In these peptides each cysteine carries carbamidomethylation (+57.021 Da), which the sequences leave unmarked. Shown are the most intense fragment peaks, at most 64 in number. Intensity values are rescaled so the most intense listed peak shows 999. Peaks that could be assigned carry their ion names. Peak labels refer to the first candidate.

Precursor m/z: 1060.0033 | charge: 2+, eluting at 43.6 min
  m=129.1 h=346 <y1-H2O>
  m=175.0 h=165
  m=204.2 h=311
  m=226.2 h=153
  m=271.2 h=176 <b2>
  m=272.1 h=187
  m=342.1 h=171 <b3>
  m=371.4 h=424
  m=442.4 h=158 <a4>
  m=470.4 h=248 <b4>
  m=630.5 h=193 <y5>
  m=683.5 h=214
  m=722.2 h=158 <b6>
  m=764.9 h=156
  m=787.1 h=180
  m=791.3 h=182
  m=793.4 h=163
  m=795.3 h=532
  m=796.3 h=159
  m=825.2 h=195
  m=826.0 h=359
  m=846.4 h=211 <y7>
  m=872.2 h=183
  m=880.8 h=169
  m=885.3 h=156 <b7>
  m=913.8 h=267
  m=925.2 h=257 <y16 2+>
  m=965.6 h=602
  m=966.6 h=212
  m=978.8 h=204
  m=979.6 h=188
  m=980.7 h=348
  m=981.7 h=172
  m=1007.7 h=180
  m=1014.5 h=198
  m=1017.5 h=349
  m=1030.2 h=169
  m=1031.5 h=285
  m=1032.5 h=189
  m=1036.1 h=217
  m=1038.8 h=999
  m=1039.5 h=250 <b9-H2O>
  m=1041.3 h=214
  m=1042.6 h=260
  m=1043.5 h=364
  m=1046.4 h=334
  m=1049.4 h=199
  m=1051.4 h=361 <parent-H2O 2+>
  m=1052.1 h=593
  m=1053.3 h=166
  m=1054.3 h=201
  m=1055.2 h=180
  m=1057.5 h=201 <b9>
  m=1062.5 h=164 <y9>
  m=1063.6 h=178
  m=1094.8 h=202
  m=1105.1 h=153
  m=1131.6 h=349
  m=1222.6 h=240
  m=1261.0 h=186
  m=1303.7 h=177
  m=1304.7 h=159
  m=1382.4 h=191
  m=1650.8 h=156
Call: (carb)-VQAQHDYTATDTDELQLK (40%)
Observed mass: 2117.992 Da

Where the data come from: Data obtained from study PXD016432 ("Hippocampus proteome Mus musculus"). This sample is of Mus musculus origin. The sample was digested using trypsin. Instrument and fragmentation method: Orbitrap Fusion ETD, HCD. Low-resolution MS/MS; allow 0.5 m/z on fragment masses.